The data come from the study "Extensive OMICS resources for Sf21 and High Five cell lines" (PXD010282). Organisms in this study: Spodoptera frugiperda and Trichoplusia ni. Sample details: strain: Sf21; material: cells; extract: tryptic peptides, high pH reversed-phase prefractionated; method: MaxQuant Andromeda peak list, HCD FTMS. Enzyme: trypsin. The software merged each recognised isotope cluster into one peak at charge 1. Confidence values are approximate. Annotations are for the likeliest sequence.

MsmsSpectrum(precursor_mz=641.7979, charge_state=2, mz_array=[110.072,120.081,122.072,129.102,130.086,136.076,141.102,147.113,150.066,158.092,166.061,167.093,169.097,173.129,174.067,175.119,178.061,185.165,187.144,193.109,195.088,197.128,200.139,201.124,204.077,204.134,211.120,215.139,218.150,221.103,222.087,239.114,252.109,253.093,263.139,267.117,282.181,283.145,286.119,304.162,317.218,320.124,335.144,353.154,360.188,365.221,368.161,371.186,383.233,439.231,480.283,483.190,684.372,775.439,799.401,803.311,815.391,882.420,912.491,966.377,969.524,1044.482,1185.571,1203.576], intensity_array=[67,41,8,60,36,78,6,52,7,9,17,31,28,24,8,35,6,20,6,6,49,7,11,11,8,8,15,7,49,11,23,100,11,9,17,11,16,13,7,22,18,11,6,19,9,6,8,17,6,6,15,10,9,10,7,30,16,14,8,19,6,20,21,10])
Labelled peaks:
| m/z | ion |
|---|---|
| 147.113 | y1 |
| 218.150 | y2 |
| 317.218 | y3 |
| 480.283 | y4 |
| 684.372 | y6 |
| 799.401 | y7 |
| 1044.482 | y9 |
| 239.114 | b2 |
| 353.154 | b3 |
| 803.311 | b7 |
| 966.377 | b8 |
| 129.102 | y1-H2O |
| 130.086 | y1-NH3 |
| 200.139 | y2-H2O |
| 201.124 | y2-NH3 |
| 221.103 | b2-H2O |
| 335.144 | b3-H2O |
| 211.120 | a2 |
| 252.109 | internal HN |
| 263.139 | internal YV |
| 320.124 | internal DGF |
| 368.161 | internal GFY |
| 483.190 | internal DGFY |
| 110.072 | imm(H) |
| 120.081 | imm(F) |
| 136.076 | imm(Y) |
First choice: THNMDGFYVAK
ID confidence: firm, 99%
Elemental formula: C57H83N15O17S
Cleavages seen: 8 of 10
Neutral mass: 1281.581 Da
Termini: one end was not made by the enzyme
Residues whose order the peaks leave open: T1-H2, G6-F7